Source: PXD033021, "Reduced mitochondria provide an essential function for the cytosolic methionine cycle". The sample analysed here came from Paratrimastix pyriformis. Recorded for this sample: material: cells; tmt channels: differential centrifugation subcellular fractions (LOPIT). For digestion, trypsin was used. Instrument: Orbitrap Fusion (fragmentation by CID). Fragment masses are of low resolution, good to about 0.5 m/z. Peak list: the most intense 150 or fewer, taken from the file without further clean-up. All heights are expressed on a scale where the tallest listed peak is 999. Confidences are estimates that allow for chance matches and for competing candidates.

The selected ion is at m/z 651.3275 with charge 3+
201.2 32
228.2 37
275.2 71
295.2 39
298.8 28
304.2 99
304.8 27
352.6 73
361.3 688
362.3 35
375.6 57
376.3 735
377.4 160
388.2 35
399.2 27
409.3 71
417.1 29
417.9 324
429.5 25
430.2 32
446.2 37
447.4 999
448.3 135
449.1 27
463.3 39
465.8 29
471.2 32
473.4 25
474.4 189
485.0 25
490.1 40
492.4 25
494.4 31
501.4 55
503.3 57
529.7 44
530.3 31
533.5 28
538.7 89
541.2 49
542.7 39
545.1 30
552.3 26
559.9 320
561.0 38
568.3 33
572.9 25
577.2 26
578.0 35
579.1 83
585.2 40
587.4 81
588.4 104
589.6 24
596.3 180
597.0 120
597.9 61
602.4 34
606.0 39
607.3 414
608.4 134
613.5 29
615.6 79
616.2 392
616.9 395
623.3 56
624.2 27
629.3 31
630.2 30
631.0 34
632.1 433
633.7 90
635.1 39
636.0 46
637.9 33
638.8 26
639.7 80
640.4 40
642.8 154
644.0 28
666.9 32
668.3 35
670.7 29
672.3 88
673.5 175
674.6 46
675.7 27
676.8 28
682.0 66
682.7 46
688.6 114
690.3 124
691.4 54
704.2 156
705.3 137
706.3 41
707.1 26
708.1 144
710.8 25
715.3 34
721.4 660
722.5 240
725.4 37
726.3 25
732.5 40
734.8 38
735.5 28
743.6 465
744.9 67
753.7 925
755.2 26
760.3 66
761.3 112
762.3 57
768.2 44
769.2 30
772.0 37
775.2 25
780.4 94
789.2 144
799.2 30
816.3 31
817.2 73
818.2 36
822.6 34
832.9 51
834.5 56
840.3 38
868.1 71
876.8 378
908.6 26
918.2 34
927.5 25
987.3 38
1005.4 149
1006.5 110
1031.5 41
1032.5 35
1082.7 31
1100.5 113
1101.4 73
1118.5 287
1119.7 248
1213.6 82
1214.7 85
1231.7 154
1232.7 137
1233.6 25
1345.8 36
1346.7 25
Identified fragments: 201.2 b2+ | 304.2 y3++ | 361.3 y4++ | 376.3 y1+ | 377.4 y1+ 13C | 399.2 b4-H2O+ | 417.1 b4+ | 417.9 y5++ | 447.4 y2+ | 448.3 y2+ 13C | 474.4 y6++ | 538.7 y7++ | 559.9 b10++ | 577.2 b5+ | 587.4 y8-H2O++ | 596.3 y8++ | 607.3 y3+ | 608.4 y3+ 13C | 616.2 b11++ | 632.1 y9++ | 672.3 b6-H2O+ | 673.5 b12++ | 688.6 y10++ | 690.3 b6+ | 691.4 b6+ 13C | 721.4 y4+ | 722.5 y4+ 13C | 753.7 b13++ | 761.3 b7+ | 762.3 b7+ 13C | 789.2 b14++ | 834.5 y5+ | 876.8 y13++ | 1005.4 b9+ | 1006.5 b9+ 13C | 1100.5 b10-H2O+ | 1101.4 b10-H2O+ 13C | 1118.5 b10+ | 1213.6 b11-H2O+ | 1231.7 b11+ | 1232.7 b11+ 13C
Rank 1: TVSEC(cam)LADELINC(cam)AK(tmt) (near certain)
Mods: carbamidomethylation on C5, carbamidomethylation on C13 and a TMT 6/10/11-plex tag on K15
Formula: C78[13C]4H139N20[15N]O29S2
Precursor mass error: +0.7 ppm
Matched intensity: 62%
Taxon: Paratrimastix pyriformis